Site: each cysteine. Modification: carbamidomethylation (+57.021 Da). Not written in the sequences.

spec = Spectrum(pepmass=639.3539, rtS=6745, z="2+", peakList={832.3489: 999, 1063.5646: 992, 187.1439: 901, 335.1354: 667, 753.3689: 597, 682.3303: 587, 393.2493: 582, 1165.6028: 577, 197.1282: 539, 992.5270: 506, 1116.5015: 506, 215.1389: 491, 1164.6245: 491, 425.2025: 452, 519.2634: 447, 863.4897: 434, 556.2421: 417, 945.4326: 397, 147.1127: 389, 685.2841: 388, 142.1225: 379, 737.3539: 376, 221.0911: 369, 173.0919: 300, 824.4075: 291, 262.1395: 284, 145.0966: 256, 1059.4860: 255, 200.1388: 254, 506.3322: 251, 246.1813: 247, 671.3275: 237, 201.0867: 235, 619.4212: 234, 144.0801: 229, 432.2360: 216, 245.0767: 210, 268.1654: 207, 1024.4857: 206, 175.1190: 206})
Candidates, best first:
#1 ITAEEDILFVK (moderate)
#2 LTAEEDILFVK (very low)
The I/L forms fit the peaks equally well.
What each peak is (first sequence): 147.11 is y1 | 187.14 is a2 | 197.13 is b2-H2O | 215.14 is b2 | 246.18 is y2 | 268.17 is b3-H2O | 393.25 is y3 | 506.33 is y4 | 619.42 is y5 | 863.49 is y7 | 992.53 is y8 | 1063.56 is y9 | 1164.62 is y10
Another precursor seems to contribute: YGNLFEMYDK, 2+, precursor 640.29. Ions: 221.09 is b2 | 262.14 is y2 | 335.14 is b3 | 425.20 is y3 | 556.24 is y4 | 685.28 is y5 | 832.35 is y6 | 945.43 is y7 | 1059.49 is y8 | 1116.50 is y9

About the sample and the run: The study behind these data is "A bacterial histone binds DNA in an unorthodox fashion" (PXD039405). Recorded for this sample: organism: Bdellovibrio bacteriovorus; material: cells; extract: whole cell extract; method: Q Exactive, HCD, 120 min gradient. Peptides were produced with trypsin as the protease. Ions fragmented via HCD.